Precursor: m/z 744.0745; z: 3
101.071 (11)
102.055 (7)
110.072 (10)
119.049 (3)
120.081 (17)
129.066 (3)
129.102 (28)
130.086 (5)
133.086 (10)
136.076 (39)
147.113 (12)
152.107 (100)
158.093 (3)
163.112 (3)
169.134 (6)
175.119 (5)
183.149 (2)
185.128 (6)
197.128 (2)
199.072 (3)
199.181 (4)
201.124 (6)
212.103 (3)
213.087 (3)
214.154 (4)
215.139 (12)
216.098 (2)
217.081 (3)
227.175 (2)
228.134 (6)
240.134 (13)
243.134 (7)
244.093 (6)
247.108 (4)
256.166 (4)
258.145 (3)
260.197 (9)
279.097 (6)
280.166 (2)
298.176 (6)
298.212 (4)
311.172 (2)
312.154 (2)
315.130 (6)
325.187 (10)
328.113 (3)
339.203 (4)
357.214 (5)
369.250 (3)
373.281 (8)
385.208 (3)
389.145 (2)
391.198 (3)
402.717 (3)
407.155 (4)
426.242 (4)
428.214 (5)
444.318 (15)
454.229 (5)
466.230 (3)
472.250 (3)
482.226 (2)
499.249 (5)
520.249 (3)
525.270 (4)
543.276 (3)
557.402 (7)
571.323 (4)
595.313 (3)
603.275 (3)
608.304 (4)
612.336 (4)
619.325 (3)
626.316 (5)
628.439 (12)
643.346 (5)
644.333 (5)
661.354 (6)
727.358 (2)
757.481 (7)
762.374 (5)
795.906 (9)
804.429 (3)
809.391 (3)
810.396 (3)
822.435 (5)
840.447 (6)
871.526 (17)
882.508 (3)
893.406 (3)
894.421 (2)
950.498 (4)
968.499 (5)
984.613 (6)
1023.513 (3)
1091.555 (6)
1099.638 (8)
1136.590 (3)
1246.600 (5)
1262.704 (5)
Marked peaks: y1+ 147.113 | y2+ 260.197 | y3+ 373.281 | y4+ 444.318 | y5+ 557.402 | y6+ 628.439 | y7+ 757.481 | y8+ 871.526 | y9+ 984.613 | y10+ 1099.638 | y11+ 1262.704 | b2+ 258.145 | b3+ 357.214 | b5+ 543.276 | b6+ 644.333 | b7+ 840.447 | b8+ 968.499 | b10+ 1246.600 | y1-H2O+ 129.102 | y1-NH3+ 130.086 | b2-H2O+ 240.134 | b3-H2O+ 339.203 | b4-H2O+ 454.229 | b5-H2O+ 525.270 | b6-H2O+ 626.316 | b7-H2O+ 822.435 | b8-H2O+ 950.498 | a1+ 102.055 | int AIA 256.166 | int IAL 298.212 | int NEA 315.130 | int AIAL 369.250 | int EAIA 385.208 | int QYD 407.155 | int INEA 428.214 | int K[+68.0262]QYD 603.275 | Q immonium 101.071 | Y immonium 136.076
Candidate: EKVDATK[+68.0262]QYDINEAIALLK - probable
PTMs: crotonylation on K7 | Error: +5.6 ppm | Share of listed intensity explained: 45% | Backbone bonds with an ion: 16 of 18 | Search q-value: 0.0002 | From protein: Large ribosomal subunit protein uL1 (rplA, P0A7L2) | Protein positions: 13-31 | Precursor neutral mass: 2229.202 Da | Residues whose order the peaks leave open: E1-K2, D4-A5

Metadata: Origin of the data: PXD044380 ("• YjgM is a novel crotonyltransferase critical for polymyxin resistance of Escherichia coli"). The sample derives from Escherichia coli. Sample conditions: material: whole-cell protein; genotype: wild type; extract: crotonyl-lysine peptide enrichment. The protease here was trypsin. MS/MS on Q Exactive, fragmentation by HCD.